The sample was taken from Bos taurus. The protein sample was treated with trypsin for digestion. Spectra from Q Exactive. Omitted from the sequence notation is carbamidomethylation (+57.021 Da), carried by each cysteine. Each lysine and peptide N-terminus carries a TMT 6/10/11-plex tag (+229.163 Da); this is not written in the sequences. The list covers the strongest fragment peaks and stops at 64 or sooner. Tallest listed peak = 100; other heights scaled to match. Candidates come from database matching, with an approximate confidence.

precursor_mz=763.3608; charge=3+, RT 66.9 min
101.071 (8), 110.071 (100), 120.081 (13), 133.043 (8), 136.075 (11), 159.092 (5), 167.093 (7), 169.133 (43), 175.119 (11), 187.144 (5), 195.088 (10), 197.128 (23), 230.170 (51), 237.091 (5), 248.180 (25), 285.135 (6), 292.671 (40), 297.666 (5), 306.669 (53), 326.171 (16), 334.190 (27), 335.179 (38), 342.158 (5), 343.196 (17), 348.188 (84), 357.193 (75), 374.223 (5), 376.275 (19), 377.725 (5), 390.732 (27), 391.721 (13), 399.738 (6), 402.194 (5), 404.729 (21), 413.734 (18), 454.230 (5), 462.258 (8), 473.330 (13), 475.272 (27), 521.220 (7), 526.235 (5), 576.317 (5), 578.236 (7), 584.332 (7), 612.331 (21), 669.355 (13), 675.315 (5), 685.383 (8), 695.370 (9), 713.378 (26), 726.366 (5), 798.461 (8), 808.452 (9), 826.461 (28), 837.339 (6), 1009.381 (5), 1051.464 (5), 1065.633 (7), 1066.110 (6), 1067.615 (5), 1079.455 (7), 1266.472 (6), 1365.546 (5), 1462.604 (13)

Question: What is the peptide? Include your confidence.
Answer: SGTHTLPVEQGDMQGHFSM (confidence 99%)

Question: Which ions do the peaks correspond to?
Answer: [(101.071, "Q immonium"), (110.071, "H immonium"), (120.081, "F immonium"), (167.093, "GH-CO internal"), (169.133, "PV-CO internal"), (195.088, "GH internal"), (197.128, "PV internal"), (230.170, "intact tag"), (237.091, "y2"), (285.135, "HF internal"), (297.666, "b4-H2O^2"), (306.669, "b4^2"), (326.171, "PVE internal"), (342.158, "GHF internal"), (348.188, "b5-H2O^2"), (357.193, "b5^2"), (374.223, "b2"), (404.729, "b6-H2O^2"), (413.734, "b6^2"), (454.230, "PVEQ internal"), (462.258, "b7^2"), (475.272, "b3"), (521.220, "y4"), (576.317, "b9^2"), (578.236, "y5"), (584.332, "a4"), (612.331, "b4"), (685.383, "a5"), (695.370, "b5-H2O"), (713.378, "b5"), (726.366, "b12^2"), (798.461, "a6"), (808.452, "b6-H2O"), (826.461, "b6"), (837.339, "y7"), (1009.381, "y9"), (1266.472, "y11"), (1365.546, "y12"), (1462.604, "y13")]

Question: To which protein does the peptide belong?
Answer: Alpha-2-macroglobulin (A2M, Q7SIH1), residues 508 to 526.